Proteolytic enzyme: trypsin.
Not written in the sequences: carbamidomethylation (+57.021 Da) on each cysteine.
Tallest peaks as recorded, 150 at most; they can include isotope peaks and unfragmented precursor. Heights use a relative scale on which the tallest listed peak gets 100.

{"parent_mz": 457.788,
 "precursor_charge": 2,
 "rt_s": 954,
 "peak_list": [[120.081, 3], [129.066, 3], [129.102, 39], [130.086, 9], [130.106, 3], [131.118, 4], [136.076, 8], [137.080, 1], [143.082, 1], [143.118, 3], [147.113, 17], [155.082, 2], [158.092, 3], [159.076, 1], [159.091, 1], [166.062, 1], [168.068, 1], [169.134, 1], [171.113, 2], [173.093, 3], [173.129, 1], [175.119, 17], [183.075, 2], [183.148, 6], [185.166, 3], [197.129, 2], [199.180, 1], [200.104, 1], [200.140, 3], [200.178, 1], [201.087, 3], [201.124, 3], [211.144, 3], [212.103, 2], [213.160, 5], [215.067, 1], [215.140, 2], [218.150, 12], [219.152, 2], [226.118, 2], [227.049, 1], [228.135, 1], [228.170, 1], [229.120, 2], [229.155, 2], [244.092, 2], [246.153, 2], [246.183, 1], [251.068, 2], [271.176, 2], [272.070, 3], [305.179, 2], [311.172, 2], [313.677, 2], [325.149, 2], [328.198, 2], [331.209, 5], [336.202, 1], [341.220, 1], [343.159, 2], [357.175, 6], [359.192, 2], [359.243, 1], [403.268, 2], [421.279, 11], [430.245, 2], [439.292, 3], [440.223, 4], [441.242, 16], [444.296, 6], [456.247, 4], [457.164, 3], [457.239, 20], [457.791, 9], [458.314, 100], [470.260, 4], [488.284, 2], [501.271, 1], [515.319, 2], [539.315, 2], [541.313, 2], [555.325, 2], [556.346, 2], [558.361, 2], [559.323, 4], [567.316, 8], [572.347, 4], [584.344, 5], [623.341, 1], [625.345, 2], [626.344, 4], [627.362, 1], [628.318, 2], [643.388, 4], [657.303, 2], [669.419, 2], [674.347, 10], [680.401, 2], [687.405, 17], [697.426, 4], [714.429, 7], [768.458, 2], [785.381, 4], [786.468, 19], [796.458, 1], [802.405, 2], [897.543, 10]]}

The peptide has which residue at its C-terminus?
Residue: lysine (K).

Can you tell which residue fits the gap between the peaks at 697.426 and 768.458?
For a gap of 71.032, the match is alanine (A), with residue mass 71.037.

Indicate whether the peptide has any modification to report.
Modifications to report: none.

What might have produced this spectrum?
1) KVENLIAK (prob. 0.99)

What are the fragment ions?
129.10 [y1-H2O], 130.09 [y1-NH3], 130.11 [y1-H2O isotope], 147.11 [y1], 200.14 [y2-H2O], 200.18 [a2], 201.12 [y2-NH3], 211.14 [b2-NH3], 218.15 [y2], 219.15 [y2 isotope], 228.17 [b2], 325.15 [VEN-H2O internal], 341.22 [NLI internal], 343.16 [VEN internal], 456.25 [VENL internal], 457.79 [precursor++], 470.26 [ENLI internal], 556.35 [a5], 558.36 [y5], 567.32 [b5-NH3], 584.34 [b5], 680.40 [b6-NH3], 687.41 [y6], 697.43 [b6], 768.46 [b7], 786.47 [y7]
Another precursor seems to contribute: LQDAEIAR (2+), giving 175.12 [y1], 357.18 [b3], 359.24 [y3], 488.28 [y4], 559.32 [y5], 674.35 [y6], 802.41 [y7]